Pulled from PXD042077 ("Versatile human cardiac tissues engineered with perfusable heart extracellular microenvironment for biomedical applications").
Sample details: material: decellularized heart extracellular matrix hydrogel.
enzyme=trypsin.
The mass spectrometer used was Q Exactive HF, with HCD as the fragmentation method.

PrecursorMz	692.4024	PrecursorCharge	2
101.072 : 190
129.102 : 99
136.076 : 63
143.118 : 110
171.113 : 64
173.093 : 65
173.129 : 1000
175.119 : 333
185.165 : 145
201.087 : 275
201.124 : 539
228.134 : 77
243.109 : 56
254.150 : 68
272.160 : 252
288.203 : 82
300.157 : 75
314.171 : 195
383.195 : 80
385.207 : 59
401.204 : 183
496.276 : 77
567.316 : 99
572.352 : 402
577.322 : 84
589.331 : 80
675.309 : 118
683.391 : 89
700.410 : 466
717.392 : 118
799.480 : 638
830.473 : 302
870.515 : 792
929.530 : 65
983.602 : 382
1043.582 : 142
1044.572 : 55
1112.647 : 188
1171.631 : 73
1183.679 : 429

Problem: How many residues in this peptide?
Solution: A total of 13 residues.

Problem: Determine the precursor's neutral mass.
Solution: The expression (m/z − 1.00728) × 2 evaluates to 1382.790 Da.

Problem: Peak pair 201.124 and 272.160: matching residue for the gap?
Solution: For a gap of 71.036, the match is alanine (A), with residue mass 71.037.

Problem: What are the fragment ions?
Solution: 175.119 y1 +R | 288.203 y2 +L | 572.352 y5 +GNL | 700.410 y6 +Q | 799.480 y7 +V | 870.515 y8 +A | 983.602 y9 +L | 1112.647 y10 +E | 1183.679 y11 +A | 201.124 b2 +TV | 272.160 b3 +A | 401.204 b4 +E | 254.150 b3-H2O | 383.195 b4-H2O | 496.276 b5-H2O | 567.316 b6-H2O | 173.129 a2 | 683.391 parent-H2O(2+) | 143.118 int. VA-CO | 171.113 int. VA | 173.093 int. AE-CO | 201.087 int. AE | 228.134 int. VQ | 300.157 int. VAE | 314.171 int. AEL | 385.207 int. AELA | 101.072 imm(Q)

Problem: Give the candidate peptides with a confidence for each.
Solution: TVAELAVQGNLLR 99%

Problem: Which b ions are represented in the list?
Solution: b2, b3 and b4.

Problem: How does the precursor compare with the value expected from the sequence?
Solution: That is an error of +1.5 ppm, since the calculated m/z is 692.4014.